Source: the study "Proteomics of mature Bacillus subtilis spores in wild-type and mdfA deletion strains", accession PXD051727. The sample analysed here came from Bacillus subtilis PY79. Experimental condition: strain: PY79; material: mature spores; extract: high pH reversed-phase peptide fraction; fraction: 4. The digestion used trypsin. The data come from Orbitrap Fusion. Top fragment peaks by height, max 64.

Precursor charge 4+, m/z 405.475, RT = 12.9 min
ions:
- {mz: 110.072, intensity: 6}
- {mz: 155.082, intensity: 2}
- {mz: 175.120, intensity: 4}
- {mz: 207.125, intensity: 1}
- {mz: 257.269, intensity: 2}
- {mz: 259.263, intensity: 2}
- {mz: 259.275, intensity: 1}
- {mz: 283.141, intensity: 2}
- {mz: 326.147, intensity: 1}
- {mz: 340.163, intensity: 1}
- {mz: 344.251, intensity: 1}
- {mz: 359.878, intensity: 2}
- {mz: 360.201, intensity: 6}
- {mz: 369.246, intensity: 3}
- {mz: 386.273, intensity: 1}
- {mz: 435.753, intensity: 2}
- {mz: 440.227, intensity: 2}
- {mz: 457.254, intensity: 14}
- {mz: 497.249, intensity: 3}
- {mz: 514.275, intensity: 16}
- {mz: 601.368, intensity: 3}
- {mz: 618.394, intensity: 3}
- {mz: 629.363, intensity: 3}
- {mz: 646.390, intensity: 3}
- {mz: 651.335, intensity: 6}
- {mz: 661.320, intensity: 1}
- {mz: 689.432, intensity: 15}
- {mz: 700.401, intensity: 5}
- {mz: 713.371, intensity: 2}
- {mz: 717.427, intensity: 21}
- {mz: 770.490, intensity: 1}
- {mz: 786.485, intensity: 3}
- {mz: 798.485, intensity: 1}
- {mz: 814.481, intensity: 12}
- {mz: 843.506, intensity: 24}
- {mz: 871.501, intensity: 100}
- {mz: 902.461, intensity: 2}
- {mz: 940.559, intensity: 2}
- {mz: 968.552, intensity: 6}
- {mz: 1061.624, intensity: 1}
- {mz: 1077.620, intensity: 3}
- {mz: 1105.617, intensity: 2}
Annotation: y1+ 175.120 | y3+ 360.201 | y4+ 457.254 | y5+ 514.275 | y6+ 651.335 | y9+ 902.461 | b1+ 386.273 | b3+ 646.390 | b4+ 717.427 | b5+ 814.481 | b6+ 871.501 | b7+ 968.552 | b8+ 1105.617 | y4-NH3+ 440.227 | y5-NH3+ 497.249 | b3-NH3+ 629.363 | b4-NH3+ 700.401 | a3+ 618.394 | a4+ 689.432 | a5+ 786.485 | a6+ 843.506 | a7+ 940.559 | a8+ 1077.620 | int PG 155.082 | int PGQ 283.141 | int GPGQ 340.163 | Imm-H 110.072
Call: [TMT6plex]-RPYAPGPHGPGQR
Reliability: confident, 99%
Next best: none
Molecular formula: C69[13C]4H112N23[15N]O18; Monoisotopic mass: 1617.8691 Da; Share of listed intensity explained: 91%; Bonds covered: 10 of 12; Protein: Small ribosomal subunit protein uS4 (rpsD, P21466); Protein positions: 29-41; Observed mass: 1617.871 Da; Stretches of unproven order: P2-Y3, G11-Q12